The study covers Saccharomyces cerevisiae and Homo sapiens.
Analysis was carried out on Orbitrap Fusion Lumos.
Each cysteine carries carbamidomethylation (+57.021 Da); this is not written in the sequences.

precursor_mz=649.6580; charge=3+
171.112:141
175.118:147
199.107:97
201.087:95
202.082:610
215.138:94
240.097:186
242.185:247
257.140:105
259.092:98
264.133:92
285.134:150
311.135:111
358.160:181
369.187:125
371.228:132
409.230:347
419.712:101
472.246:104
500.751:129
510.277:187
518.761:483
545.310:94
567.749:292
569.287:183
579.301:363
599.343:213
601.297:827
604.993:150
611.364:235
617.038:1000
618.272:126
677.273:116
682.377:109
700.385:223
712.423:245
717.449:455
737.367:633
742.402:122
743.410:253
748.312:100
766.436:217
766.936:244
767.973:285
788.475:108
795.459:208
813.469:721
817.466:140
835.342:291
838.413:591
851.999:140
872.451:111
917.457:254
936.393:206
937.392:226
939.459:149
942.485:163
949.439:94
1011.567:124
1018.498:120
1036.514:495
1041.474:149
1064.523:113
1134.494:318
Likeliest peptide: LKEEVLTPTTSAS(+79.97)TPHR (fair, 75%); LKEEVLTPTTSAST(+79.97)PHR (speculative, 20%)
The peaks do not settle the modification site.
Precursor neutral mass: 1945.952 Da
Peak labels under the best match: TP-CO internal at 171.112 | y1 at 175.118 | TP internal at 199.107 | LT internal at 215.138 | b2 at 242.185 | EE internal at 259.092 | EEV internal at 358.160 | y7-H3PO4 2+ at 369.187 | b3 at 371.228 | y3 at 409.230 | y8-H3PO4 2+ at 419.712 | y4 at 510.277 | y10-H3PO4 2+ at 518.761 | y10 2+ at 567.749 | y11-H3PO4 2+ at 569.287 | y5-H3PO4 at 579.301 | b5 at 599.343 | y11 2+ at 618.272 | y5 at 677.273 | b6 at 712.423 | y7-H3PO4 at 737.367 | y6 at 748.312 | b7-H2O at 795.459 | b7 at 813.469 | y7 at 835.342 | y8-H3PO4 at 838.413 | y8 at 936.393 | y8 13C at 937.392 | y9-H3PO4 at 939.459 | b9 at 1011.567 | y10-H3PO4 at 1036.514 | y10 at 1134.494